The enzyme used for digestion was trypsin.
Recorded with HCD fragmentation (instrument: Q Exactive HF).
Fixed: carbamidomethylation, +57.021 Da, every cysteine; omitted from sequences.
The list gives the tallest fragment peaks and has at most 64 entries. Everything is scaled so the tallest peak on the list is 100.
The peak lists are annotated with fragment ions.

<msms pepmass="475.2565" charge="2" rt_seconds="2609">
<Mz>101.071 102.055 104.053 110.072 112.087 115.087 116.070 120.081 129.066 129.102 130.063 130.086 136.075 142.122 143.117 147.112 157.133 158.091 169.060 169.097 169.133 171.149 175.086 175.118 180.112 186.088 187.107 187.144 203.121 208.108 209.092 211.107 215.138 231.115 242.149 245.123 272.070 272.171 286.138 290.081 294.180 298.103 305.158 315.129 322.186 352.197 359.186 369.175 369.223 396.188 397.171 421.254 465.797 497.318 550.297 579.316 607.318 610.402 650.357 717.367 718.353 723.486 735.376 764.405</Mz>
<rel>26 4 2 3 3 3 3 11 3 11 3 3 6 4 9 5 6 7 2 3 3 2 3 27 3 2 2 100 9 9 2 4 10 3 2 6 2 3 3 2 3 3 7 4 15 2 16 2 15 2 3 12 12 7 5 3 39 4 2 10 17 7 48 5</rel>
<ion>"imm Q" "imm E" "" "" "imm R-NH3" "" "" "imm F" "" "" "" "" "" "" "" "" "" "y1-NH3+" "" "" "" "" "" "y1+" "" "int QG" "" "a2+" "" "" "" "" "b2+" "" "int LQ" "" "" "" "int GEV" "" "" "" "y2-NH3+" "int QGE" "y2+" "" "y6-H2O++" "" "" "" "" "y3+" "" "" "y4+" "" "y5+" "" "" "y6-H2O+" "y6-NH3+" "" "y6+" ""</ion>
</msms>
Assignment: TLQGEVFR
Chance of being right: 99%
Modifications: none
Elemental formula: C42H68N12O13
Mass error: -4.7 ppm
Matched intensity: 66%
Bond coverage: 6 of 7